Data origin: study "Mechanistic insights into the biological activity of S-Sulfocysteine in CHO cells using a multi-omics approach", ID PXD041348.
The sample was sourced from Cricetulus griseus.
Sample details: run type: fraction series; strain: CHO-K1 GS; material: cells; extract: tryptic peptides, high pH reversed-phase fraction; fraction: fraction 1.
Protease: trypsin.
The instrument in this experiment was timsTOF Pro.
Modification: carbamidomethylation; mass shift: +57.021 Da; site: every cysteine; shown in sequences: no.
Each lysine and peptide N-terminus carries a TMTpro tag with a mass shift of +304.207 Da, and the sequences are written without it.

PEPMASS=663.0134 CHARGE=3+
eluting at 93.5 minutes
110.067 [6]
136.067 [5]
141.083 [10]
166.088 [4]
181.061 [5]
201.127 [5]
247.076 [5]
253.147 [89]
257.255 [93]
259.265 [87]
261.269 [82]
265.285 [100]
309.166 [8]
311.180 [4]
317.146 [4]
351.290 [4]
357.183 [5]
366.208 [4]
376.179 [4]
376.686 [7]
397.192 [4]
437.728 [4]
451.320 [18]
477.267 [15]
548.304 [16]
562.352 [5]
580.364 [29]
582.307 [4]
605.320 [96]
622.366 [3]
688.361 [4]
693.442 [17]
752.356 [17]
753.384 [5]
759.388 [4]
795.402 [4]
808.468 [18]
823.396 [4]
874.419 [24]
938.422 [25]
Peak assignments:
y1 +K	451.320
y2 +E	580.364
y3 +L	693.442
y4 +D	808.468
b2 +GD	477.267
b3 +A	548.304
b4 +G	605.320
b5 +M[Oxidation]	752.356
b6 +A	823.396
b7 +D	938.422
y2-H2O	562.352
b5-CH4SO	688.361
b7-CH4SO	874.419
a6	795.402
Peptide candidates: {"GDAGM[Oxidation]ADIQDLEK": "99%"}
Mods: oxidation on M5; Monoisotopic mass: 1986.0225 Da; Error: -2.1 ppm; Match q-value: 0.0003; Measured neutral mass: 1986.018 Da; Order taken from the database: G1-D2, I8-Q9